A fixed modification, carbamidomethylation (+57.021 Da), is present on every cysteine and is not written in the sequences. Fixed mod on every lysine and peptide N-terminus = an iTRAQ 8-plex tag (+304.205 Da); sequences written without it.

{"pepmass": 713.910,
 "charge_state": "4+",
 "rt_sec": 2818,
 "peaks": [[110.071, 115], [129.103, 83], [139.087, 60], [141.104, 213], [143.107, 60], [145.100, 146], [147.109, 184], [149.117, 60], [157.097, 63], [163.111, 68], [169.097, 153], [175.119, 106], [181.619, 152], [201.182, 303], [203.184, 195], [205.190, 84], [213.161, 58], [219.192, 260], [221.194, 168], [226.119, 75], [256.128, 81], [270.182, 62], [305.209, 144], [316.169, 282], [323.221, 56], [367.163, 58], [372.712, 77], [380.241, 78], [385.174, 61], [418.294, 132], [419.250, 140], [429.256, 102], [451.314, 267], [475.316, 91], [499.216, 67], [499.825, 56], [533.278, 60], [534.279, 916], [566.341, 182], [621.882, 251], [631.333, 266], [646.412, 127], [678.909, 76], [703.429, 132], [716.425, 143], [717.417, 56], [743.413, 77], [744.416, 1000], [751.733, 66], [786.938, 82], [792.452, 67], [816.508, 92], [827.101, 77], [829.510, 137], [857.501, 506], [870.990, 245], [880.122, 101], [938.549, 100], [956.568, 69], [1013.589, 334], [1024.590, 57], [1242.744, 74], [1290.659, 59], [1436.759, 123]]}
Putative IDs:
1. NDPLLVGVPASENPFKDK | very high
Molecular formula: C108[13C]21H210N31[15N]3O37; Explained intensity: 57%; From protein: Guanine nucleotide-binding protein subunit gamma (GNG7, A0A452G282); Location: 45-62; Taxon: Capra hircus; Residues whose order the peaks leave open: P9-A10, S11-E12, P14-F15
Matched peaks: 744.416 [b4], 534.279 [b2], 857.501 [b5], 1013.589 [b7], 451.314 [y1], 631.333 [b3], 621.882 [y5++], 870.990 [y10++], 566.341 [y2], 169.097 [int PA], 305.209 [tag ion], 716.425 [a4], 419.250 [b1], 829.510 [a5], 938.549 [b6-H2O], 129.103 [int VG-CO], 786.938 [y8++], 256.128 [int PAS], 678.909 [y6++], 1242.744 [y5], 956.568 [b6], 499.216 [int PASEN], 792.452 [int PFKD], 157.097 [int VG], 270.182 [int LVG], 213.161 [int LV], 499.825 [y3++]

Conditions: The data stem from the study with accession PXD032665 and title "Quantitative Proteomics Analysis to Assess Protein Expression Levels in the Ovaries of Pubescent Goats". Taxonomy: Capra hircus. The sample: strain: Anhui white goat; material: ovary; itraq mix: prepubertal and pubertal ovaries. Proteolysis was carried out with trypsin. Instrument | Q Exactive HF.